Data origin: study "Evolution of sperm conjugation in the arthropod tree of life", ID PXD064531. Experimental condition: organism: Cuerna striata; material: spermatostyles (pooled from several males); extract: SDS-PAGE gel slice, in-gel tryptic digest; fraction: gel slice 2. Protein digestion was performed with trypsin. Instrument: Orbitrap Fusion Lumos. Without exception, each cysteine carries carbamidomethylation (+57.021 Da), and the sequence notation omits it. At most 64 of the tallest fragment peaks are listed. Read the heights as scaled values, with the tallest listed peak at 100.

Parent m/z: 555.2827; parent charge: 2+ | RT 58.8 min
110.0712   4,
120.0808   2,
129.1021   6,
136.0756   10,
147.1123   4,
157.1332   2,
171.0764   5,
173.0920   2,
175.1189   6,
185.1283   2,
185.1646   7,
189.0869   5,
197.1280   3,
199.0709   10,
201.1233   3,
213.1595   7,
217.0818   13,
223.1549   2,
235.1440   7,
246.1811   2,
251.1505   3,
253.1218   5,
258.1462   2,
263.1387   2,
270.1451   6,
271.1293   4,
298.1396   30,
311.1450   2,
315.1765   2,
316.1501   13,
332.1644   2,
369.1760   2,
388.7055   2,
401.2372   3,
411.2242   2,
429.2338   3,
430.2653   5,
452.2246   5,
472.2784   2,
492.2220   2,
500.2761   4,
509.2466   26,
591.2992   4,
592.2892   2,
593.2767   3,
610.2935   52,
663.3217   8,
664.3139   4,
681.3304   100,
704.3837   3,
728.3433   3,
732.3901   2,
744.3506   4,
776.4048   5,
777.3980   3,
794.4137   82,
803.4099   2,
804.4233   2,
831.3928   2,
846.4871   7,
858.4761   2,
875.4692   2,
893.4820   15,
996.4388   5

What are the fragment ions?
175.1189 -> y1 +R | 452.2246 -> y4 +GYG | 509.2466 -> y5 +G | 610.2935 -> y6 +T | 681.3304 -> y7 +A | 794.4137 -> y8 +L | 893.4820 -> y9 +V | 217.0818 -> b2 +N(+0.98)T | 316.1501 -> b3 +V | 429.2338 -> b4 +L | 500.2761 -> b5 +A | 492.2220 -> y5-NH3 | 592.2892 -> y6-H2O | 663.3217 -> y7-H2O | 332.1644 -> y7-H2O 2+ | 776.4048 -> y8-H2O | 388.7055 -> y8-H2O 2+ | 875.4692 -> y9-H2O | 199.0709 -> b2-H2O | 298.1396 -> b3-H2O | 411.2242 -> b4-H2O | 189.0869 -> a2 | 401.2372 -> a4 | 472.2784 -> a5 | 157.1332 -> internal LA-CO | 173.0920 -> internal AT | 185.1283 -> internal LA | 185.1646 -> internal VL-CO | 201.1233 -> internal TV | 213.1595 -> internal VL | 136.0756 -> imm(Y)

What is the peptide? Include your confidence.
1) N(+0.98)TVLATGGYGR (prob. 0.98)